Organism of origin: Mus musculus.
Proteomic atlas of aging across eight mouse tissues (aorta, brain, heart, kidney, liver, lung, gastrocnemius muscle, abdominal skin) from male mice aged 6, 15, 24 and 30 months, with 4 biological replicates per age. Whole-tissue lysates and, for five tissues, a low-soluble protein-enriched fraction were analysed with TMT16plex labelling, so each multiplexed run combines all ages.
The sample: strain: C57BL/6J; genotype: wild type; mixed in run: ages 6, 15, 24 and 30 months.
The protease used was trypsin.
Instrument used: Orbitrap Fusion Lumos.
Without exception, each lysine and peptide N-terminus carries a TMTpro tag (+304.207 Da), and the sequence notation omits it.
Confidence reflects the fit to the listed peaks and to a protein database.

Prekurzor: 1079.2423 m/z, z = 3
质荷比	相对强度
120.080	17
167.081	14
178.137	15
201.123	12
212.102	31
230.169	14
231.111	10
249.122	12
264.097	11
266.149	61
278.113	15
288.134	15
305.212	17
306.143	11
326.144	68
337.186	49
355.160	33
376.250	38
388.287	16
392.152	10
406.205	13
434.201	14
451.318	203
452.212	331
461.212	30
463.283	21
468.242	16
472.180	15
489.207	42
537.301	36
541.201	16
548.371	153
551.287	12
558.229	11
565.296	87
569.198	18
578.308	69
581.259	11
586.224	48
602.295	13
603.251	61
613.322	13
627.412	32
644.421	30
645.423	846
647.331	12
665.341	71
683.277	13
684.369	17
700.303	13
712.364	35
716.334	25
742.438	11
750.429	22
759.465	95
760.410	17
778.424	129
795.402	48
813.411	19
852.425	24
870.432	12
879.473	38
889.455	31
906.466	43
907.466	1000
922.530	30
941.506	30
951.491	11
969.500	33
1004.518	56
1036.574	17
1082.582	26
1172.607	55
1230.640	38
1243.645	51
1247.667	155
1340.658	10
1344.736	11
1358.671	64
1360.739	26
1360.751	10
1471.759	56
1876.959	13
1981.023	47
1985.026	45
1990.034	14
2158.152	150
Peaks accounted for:
120.080 → imm F
201.123 → int SL
212.102 → int PN
231.111 → int FT-H2O
249.122 → int FT
266.149 → int PPA
278.113 → int NY
288.134 → int FTG-H2O
305.212 → whole tag
306.143 → int FTG
326.144 → int PNN
337.186 → int PPAA
355.160 → int PAAD
376.250 → b1
392.152 → int NNY
451.318 → y1
452.212 → int PPAAD
463.283 → b2
468.242 → int PAADL
489.207 → int PNNY
548.371 → y2
565.296 → int PPAADL
578.308 → b3
603.251 → int PNNYN
627.412 → y3-H2O
645.423 → y3
647.331 → b4-H2O
665.341 → b4
700.303 → int PNNYNP
742.438 → y4-NH3
750.429 → a5
759.465 → y4
760.410 → b5-H2O
778.424 → b5
879.473 → a6
889.455 → b6-H2O
907.466 → b6
922.530 → y5
1004.518 → b7
1036.574 → y6
1172.607 → b9
1230.640 → y8-NH3
1243.645 → b10
1247.667 → y8
1340.658 → b11-H2O
1358.671 → b11
1360.751 → y9
1471.759 → b12
Peptide: ASDSLEPPAADLFTGVLPNNYNPPK (99%)
Elemental formula: C134[13C]14H229N31[15N]4O45
Intensity explained: 81%
Bond coverage: 19 of 24
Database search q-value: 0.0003
Taxon: Mus musculus
Order not shown by the fragments: P8-A9, F13-V16, P18-N19